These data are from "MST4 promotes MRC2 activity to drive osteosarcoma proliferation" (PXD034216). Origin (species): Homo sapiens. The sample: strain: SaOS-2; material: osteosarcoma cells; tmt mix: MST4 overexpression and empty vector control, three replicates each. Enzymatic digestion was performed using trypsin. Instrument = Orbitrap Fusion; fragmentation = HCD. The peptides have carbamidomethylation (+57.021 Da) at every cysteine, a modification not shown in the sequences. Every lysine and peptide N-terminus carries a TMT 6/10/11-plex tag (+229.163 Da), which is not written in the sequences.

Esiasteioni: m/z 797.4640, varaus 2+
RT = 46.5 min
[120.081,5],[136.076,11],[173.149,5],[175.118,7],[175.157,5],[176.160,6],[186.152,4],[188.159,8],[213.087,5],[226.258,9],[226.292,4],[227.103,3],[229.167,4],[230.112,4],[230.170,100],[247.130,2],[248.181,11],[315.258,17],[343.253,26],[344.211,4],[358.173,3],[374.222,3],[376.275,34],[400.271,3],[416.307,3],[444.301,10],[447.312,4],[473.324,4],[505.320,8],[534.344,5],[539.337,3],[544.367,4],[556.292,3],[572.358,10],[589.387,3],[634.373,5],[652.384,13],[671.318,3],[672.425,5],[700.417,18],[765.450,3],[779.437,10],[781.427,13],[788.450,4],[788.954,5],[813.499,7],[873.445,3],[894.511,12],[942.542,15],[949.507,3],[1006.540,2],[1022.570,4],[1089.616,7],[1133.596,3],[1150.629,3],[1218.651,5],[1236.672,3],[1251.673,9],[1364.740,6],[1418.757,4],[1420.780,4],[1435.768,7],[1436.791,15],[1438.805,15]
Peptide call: LTQQLEFEK
Match confidence: 99%
Calculated mass: 1592.9180 Da
Precursor error: -2.8 ppm
Backbone bonds with an ion: 8 of 8
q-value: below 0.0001
Protein match: CTTNBP2 N-terminal-like protein (CTTNBP2NL, Q9P2B4)
Taxon: Homo sapiens
Fragment matches: imm(F) = 120.081, internal TQ = 230.112, whole tag = 230.170, a1 = 315.258, b1 = 343.253, internal TQQ = 358.173, y1 = 376.275, a2 = 416.307, b2 = 444.301, y2 = 505.320, a3 = 544.367, b3 = 572.358, y3-18 = 634.373, y3 = 652.384, a4 = 672.425, b4 = 700.417, y4 = 781.427, prec-17^2 = 788.954, b5 = 813.499, y5 = 894.511, b6 = 942.542, y6 = 1022.570, b7 = 1089.616, y7-17 = 1133.596, y7 = 1150.629, b8 = 1218.651, y8 = 1251.673